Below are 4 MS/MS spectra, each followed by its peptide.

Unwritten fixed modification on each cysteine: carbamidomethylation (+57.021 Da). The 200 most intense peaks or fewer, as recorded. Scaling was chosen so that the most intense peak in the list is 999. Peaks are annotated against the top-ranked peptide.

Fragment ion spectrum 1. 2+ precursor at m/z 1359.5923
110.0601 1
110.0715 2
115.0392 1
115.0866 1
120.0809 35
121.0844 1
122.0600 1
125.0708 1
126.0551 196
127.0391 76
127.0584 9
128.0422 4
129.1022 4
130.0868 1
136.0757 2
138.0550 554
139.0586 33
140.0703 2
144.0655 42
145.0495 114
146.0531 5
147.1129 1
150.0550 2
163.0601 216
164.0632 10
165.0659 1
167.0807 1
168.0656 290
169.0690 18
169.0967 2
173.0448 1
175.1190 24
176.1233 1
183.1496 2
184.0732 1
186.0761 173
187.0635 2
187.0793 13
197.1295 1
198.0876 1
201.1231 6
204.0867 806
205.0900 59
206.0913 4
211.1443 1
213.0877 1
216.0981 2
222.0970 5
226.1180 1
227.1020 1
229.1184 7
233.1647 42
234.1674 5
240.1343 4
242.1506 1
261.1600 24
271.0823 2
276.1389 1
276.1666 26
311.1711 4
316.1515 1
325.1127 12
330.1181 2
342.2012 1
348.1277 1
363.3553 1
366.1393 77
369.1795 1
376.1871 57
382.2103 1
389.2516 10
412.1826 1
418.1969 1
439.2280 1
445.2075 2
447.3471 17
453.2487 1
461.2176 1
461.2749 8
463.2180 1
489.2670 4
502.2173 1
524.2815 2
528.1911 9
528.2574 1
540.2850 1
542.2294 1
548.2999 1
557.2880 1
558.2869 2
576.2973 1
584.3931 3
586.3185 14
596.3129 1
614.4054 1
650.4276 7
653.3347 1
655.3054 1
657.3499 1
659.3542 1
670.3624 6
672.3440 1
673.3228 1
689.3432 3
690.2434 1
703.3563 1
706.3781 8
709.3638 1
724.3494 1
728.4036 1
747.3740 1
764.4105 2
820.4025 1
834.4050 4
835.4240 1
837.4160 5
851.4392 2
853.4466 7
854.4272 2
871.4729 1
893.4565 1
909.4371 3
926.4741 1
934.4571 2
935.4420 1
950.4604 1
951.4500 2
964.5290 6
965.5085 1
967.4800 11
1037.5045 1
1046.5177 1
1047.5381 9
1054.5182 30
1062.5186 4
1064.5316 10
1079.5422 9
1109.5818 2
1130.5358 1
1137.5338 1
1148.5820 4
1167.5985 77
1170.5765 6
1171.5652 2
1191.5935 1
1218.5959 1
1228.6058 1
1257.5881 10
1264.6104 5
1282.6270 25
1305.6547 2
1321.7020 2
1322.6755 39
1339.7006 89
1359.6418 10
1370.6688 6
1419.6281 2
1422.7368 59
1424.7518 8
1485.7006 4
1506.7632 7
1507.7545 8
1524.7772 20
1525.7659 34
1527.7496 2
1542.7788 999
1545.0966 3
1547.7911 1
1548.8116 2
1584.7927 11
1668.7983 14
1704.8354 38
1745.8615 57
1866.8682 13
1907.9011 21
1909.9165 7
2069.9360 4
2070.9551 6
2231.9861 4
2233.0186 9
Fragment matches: y1 +R at 175.1190; y2 +T at 276.1666; y3 +I at 389.2516; b2 +FL at 261.1600; b3 +D at 376.1871; a2 at 233.1647; oxonium HexNAc fragment at 138.0550; oxonium HexNAc fragment at 144.0655; oxonium HexNAc-2H2O at 168.0656; oxonium HexNAc-H2O at 186.0761; oxonium HexNAc at 204.0867; oxonium HexHexNAc at 366.1393; Y0 at 1339.7006; Y1 at 1542.7788; Y2 at 1745.8615; Y3 at 1907.9011; int LS at 201.1231; int LD at 229.1184; int DLS at 316.1515; int LDL at 342.2012; immonium F at 120.0809; immonium F M+1 at 121.0844; oxonium HexNAc fragment M+1 at 139.0586; oxonium HexNAc-2H2O M+1 at 169.0690; y1 M+1 at 176.1233; oxonium HexNAc-H2O M+1 at 187.0793; oxonium HexNAc M+1 at 205.0900; oxonium HexNAc M+2 at 206.0913; a2 M+1 at 234.1674
First choice: FLDLSNFN(HexNAc2Hex6)ITR
Confidence in the match: 90%
Explained intensity: 71%; Cleavages seen: 5 of 10; Order not fixed by the main ion series: F1-L2, L4-N8

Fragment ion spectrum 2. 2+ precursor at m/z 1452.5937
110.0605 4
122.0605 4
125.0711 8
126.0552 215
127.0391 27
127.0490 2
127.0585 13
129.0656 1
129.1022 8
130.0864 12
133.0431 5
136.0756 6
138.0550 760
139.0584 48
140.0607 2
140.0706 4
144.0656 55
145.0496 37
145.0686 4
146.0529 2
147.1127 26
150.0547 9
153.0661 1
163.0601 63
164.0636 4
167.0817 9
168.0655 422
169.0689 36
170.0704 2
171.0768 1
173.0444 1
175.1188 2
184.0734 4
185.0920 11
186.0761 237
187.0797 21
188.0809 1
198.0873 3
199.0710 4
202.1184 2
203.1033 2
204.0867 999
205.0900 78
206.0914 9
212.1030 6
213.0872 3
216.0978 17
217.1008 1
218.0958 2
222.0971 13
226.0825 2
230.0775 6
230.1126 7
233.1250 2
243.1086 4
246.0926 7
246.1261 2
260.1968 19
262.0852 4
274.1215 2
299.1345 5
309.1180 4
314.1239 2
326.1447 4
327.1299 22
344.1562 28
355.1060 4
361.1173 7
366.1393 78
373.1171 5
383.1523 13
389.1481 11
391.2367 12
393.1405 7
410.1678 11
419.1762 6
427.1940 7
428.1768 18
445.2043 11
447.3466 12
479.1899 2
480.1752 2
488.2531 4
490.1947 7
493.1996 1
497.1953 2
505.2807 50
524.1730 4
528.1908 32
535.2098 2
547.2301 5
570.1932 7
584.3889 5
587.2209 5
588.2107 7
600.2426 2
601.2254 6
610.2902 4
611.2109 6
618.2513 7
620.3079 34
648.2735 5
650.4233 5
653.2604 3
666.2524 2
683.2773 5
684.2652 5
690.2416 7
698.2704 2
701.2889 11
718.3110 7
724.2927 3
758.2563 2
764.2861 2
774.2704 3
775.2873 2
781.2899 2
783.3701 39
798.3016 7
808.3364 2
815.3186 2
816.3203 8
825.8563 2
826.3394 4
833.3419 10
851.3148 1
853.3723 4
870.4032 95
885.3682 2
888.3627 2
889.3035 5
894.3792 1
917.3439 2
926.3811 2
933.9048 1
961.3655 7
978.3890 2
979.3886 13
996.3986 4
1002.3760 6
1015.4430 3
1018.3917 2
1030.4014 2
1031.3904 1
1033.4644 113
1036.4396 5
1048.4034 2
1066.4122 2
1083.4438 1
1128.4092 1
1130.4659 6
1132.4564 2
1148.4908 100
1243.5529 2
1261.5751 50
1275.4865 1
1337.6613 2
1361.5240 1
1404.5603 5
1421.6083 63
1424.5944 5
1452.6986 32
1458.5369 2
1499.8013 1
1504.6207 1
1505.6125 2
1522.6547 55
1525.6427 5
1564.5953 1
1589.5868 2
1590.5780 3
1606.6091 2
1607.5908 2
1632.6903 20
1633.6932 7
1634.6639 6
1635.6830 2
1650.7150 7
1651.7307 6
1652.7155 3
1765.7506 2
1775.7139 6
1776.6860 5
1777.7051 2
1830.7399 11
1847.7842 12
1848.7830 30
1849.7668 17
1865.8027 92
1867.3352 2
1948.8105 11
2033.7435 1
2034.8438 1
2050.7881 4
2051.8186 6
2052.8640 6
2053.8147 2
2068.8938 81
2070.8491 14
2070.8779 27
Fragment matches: y1 +K at 147.1127; y2 +I at 260.1968; y3 +M at 391.2367; y4 +N at 505.2807; y5 +D at 620.3079; y6 +Y at 783.3701; y7 +S at 870.4032; y8 +Y at 1033.4644; y9 +D at 1148.4908; y10 +L at 1261.5751; y11 +C at 1421.6083; y12 +T at 1522.6547; b2 +TN at 216.0978; b3 +Q at 344.1562; b4 +T at 445.2043; b7 +CLD at 833.3419; y1-H2O at 129.1022; y1-NH3 at 130.0864; y13-H2O at 1632.6903; b3-NH3 at 327.1299; b4-NH3 at 428.1768; b6-NH3 at 701.2889; b8-NH3 at 979.3886; oxonium HexNAc fragment at 138.0550; oxonium HexNAc fragment at 144.0656; oxonium HexNAc-2H2O at 168.0655; oxonium HexNAc-H2O at 186.0761; oxonium HexNAc at 204.0867; oxonium HexHexNAc at 366.1393; oxonium Hex2HexNAc at 528.1908; Y0 at 1865.8027; Y1 at 2068.8938; int QT-CO at 202.1184; int QT-H2O at 212.1030; int NM-CO at 218.0958; int DN at 230.0775; int QT at 230.1126; int NQ at 243.1086; int NM at 246.0926; int CL-CO at 246.1261; int TC at 262.0852; int CL at 274.1215; int DNM at 361.1173; int CLD at 389.1481; int YDN at 393.1405; int SYDN at 480.1752; int TCLD at 490.1947; immonium C(cam) at 133.0431; oxonium HexNAc fragment M+1 at 139.0584; oxonium HexNAc fragment M+2 at 140.0607; oxonium HexNAc fragment M+1 at 145.0686; oxonium HexNAc-2H2O M+1 at 169.0689; oxonium HexNAc-2H2O M+2 at 170.0704; oxonium HexNAc-H2O M+1 at 187.0797; oxonium HexNAc-H2O M+2 at 188.0809; oxonium HexNAc M+1 at 205.0900; oxonium HexNAc M+2 at 206.0914; b2 M+1 at 217.1008; y13-H2O M+1 at 1633.6932
First choice: TNQTCLDYSYDNMIK carrying about 1038 Da of N-glycan of unsettled composition
Confidence in the match: 90%

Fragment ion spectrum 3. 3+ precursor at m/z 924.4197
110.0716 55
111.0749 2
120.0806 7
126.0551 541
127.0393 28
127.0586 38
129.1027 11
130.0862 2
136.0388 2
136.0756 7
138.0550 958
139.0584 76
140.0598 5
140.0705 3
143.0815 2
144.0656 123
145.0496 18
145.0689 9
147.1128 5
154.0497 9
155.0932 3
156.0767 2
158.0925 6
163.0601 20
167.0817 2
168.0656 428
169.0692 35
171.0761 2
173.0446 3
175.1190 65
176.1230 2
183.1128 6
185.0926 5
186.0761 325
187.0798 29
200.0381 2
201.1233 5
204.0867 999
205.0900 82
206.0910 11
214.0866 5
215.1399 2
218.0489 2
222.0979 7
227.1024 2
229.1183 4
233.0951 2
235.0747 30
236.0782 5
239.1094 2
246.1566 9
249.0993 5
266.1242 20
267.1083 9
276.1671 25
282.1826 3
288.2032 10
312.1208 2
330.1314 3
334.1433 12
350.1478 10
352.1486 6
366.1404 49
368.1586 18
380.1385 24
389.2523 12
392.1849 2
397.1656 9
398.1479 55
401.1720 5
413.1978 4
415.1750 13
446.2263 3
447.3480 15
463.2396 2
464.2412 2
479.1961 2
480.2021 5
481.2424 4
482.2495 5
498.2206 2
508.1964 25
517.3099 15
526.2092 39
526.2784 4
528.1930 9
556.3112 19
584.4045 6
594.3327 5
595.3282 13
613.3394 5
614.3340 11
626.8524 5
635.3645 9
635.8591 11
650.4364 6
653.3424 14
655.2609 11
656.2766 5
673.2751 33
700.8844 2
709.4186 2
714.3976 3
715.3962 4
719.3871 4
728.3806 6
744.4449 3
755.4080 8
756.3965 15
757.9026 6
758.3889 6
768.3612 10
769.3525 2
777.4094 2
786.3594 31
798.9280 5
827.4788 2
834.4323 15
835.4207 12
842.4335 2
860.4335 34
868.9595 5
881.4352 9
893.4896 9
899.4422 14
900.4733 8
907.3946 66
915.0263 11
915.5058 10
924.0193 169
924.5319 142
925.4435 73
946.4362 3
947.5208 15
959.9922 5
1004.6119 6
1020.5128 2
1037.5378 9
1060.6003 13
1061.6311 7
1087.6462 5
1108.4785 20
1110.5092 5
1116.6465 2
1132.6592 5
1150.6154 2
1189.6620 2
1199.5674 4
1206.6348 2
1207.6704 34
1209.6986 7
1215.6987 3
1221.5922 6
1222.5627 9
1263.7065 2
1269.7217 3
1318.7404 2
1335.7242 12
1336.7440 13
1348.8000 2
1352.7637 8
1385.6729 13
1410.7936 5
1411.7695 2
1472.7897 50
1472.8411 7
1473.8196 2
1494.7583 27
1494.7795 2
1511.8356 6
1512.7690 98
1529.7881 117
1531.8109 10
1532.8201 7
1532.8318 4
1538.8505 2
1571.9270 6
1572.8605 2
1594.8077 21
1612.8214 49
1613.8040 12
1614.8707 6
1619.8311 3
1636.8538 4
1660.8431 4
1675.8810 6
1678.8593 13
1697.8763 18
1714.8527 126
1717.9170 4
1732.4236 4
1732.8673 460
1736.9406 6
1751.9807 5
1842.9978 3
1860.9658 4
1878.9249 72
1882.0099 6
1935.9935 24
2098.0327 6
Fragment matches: y1 +R at 175.1190; y2 +L at 288.2032; y3 +T at 389.2523; y4 +Q at 517.3099; b3 +EMH at 398.1479; b4 +Q at 526.2092; b5 +F at 673.2751; b6 +L at 786.3594; b7 +I at 899.4422; y5-NH3 at 614.3340; b3-H2O at 380.1385; b4-H2O at 508.1964; b5-H2O at 655.2609; oxonium HexNAc fragment at 138.0550; oxonium HexNAc fragment at 144.0656; oxonium HexNAc-2H2O at 168.0656; oxonium HexNAc-H2O at 186.0761; oxonium HexNAc at 204.0867; oxonium HexHexNAc at 366.1404; Y0 at 1529.7881; Y1 at 1732.8673; Y1+Fuc at 1878.9249; int TL at 215.1399; int HQ at 266.1242; int MHQ at 397.1656; int HQFL at 526.2784; immonium H at 110.0716; immonium H M+1 at 111.0749; oxonium HexNAc fragment M+1 at 139.0584; oxonium HexNAc fragment M+2 at 140.0598; oxonium HexNAc fragment M+1 at 145.0689; oxonium HexNAc-2H2O M+1 at 169.0692; y1 M+1 at 176.1230; oxonium HexNAc-H2O M+1 at 187.0798; oxonium HexNAc M+1 at 205.0900; oxonium HexNAc M+2 at 206.0910
First choice: EMHQFLIN(HexNAc3Hex3Fuc1)QTLR
Confidence in the match: 90%
Explained intensity: 63%; Cleavages seen: 9 of 11; Order not fixed by the main ion series: E1-H3

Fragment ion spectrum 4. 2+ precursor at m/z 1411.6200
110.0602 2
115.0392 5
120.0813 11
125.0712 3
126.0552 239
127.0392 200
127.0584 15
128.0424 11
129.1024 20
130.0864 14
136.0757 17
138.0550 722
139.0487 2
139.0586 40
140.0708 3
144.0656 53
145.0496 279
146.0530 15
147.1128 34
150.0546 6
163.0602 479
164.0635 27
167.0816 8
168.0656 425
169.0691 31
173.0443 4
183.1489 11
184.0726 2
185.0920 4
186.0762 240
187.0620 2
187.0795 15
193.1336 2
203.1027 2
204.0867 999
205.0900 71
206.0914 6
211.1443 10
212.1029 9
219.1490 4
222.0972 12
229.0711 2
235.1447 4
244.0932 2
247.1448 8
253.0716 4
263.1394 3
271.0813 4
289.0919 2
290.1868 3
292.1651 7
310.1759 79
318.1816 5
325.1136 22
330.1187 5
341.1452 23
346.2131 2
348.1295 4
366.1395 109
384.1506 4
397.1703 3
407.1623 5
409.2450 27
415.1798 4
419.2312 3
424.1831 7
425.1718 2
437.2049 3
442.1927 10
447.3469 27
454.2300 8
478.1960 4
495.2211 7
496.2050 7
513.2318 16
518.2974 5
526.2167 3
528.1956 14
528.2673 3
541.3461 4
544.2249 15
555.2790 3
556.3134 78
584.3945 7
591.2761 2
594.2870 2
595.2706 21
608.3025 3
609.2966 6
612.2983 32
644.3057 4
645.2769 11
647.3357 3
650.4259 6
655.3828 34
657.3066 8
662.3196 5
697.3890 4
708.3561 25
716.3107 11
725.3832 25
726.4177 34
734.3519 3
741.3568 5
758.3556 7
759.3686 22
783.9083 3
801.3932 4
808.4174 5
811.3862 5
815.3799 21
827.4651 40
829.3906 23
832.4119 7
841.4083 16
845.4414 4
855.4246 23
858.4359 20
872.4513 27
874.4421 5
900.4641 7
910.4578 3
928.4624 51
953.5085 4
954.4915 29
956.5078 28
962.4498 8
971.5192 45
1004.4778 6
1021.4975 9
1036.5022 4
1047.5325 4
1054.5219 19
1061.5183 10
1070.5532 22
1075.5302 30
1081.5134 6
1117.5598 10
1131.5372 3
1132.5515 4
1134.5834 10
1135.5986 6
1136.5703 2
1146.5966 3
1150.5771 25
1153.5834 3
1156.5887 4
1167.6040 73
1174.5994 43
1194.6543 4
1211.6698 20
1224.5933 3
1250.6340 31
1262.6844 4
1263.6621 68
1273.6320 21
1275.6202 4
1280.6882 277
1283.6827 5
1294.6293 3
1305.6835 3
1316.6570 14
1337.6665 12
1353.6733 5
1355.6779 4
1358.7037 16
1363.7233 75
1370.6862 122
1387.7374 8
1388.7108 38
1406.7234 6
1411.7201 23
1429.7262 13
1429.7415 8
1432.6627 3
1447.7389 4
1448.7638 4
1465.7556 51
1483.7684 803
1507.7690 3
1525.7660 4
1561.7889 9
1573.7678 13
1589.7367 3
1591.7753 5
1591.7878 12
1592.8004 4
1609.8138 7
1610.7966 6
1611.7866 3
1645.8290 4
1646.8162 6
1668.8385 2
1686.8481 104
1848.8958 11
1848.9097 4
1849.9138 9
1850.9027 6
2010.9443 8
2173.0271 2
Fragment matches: y1 +K at 147.1128; y2 +Y at 310.1759; y3 +V at 409.2450; y4 +F at 556.3134; y5 +V at 655.3828; y6 +A at 726.4177; y7 +T at 827.4651; y8 +E at 956.5078; y9 +N at 1070.5532; y10 +P at 1167.6040; b7 at 725.3832; b8 +F at 872.4513; b9 +V at 971.5192; b10 +Y at 1134.5834; y1-H2O at 129.1024; y1-NH3 at 130.0864; y2-H2O at 292.1651; y10-NH3 at 1150.5771; b7-NH3 at 708.3561; b8-NH3 at 855.4246; b9-NH3 at 954.4915; b10-NH3 at 1117.5598; a2 at 183.1489; a7 at 697.3890; oxonium HexNAc fragment at 138.0550; oxonium HexNAc fragment at 144.0656; oxonium HexNAc-2H2O at 168.0656; oxonium HexNAc-H2O at 186.0762; oxonium HexNAc at 204.0867; oxonium HexHexNAc at 366.1395; oxonium Hex2HexNAc at 528.1956; Y0 at 1280.6882; Y1 at 1483.7684; Y2 at 1686.8481; Y3 at 1848.8958; int PN at 212.1029; int VF-CO at 219.1490; int VY-CO at 235.1447; int NE at 244.0932; int VF at 247.1448; int VY at 263.1394; int AVF at 318.1816; int PNE at 341.1452; int VFV at 346.2131; int TAVF at 419.2312; int PNET at 442.1927; int PNETA at 513.2318; int PNETAV at 612.2983; immonium F at 120.0813; immonium Y at 136.0757; oxonium HexNAc fragment M+1 at 139.0586; oxonium HexNAc-2H2O M+1 at 169.0691; oxonium HexNAc-H2O M+1 at 187.0795; oxonium HexNAc M+1 at 205.0900; oxonium HexNAc M+2 at 206.0914; Y3 M+1 at 1849.9138; Y3 M+2 at 1850.9027
First choice: IPN(HexNAc2Hex7)ETAVFVYK with an M+1 precursor
Confidence in the match: 90%
Explained intensity: 65%; Cleavages seen: 10 of 10; Order not fixed by the main ion series: none

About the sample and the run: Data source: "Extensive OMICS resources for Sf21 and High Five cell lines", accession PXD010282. Species listed for the study: Spodoptera frugiperda and Trichoplusia ni. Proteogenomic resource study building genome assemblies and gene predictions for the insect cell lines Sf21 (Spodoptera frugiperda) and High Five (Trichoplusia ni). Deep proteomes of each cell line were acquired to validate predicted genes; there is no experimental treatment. Cleavage enzyme: trypsin. Peaks come from MaxQuant's processed lists, in which most multiply charged fragments are given as 1+.